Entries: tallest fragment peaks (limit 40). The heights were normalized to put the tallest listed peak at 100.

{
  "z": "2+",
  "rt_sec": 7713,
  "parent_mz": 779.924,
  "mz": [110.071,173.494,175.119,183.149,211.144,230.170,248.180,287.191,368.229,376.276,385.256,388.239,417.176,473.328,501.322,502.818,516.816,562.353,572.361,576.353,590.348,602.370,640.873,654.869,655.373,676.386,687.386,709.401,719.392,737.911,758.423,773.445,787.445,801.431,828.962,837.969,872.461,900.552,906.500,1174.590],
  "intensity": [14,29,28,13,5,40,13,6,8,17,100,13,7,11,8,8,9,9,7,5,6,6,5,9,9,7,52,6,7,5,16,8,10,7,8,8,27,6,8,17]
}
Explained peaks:
- 175.119: y_1
- 385.256: y_3
- 801.431: y_7
- 872.461: y_8
- 287.191: b_1
- 388.239: b_2
- 501.322: b_3
- 572.361: b_4
- 687.386: b_5
- 758.423: b_6
- 1174.590: b_10
- 368.229: y_3-NH3
- 473.328: a_3
- 183.149: PL-CO internal
- 211.144: PL internal
- 417.176: PGFD internal
- 230.170: cleaved tag
ID: (+229.16)-GTIADAPGFDPLR - 0.99
PTMs: a TMT 6/10/11-plex tag on the N-terminus
Elemental formula: C67[13C]4H112N17[15N]O21
Intensity explained: 63%
Neutral mass: 1557.833 Da
Order not shown by the fragments: P7-D10, P11-L12

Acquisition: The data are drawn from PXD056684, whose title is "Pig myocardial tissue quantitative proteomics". Species sampled: Sus scrofa domesticus. The sample: strain: Large White; material: myocardial tissue. The digest was prepared with trypsin. The instrument in this experiment was Orbitrap Fusion; ions were fragmented by HCD.